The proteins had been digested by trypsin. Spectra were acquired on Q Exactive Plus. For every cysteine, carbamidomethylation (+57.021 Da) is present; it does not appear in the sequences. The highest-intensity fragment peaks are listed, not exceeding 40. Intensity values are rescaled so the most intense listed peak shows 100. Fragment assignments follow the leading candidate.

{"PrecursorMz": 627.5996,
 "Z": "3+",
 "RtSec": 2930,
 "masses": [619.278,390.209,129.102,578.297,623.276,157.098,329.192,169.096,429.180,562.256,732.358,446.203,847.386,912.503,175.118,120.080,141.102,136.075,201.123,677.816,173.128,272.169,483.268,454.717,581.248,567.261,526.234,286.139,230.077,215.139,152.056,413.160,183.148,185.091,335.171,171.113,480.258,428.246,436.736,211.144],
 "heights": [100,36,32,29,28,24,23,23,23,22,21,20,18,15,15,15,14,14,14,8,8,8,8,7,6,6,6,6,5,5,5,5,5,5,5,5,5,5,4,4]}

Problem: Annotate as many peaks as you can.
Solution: 175.118 [y1 +R] | 390.209 [y4 +SAG] | 562.256 [y6 +GD] | 619.278 [y7 +G] | 732.358 [y8 +L] | 847.386 [y9 +D] | 169.096 [b2 +PA] | 429.180 [b4 +ME] | 526.234 [b5 +P] | 677.816 [y15-H3PO4^2+] | 141.102 [a2] | 171.113 [int LG] | 230.077 [int GGD] | 286.139 [int DLG]

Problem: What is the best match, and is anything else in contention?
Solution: PAMEPGNGS[Phospho]LDLGGDSAGR (99%)

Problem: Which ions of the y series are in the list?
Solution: y1, y4, y6, y7, y8 and y9.

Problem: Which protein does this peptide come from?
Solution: Heterogeneous nuclear ribonucleoprotein U (HNRNPU, Q00839), residues 51 to 69.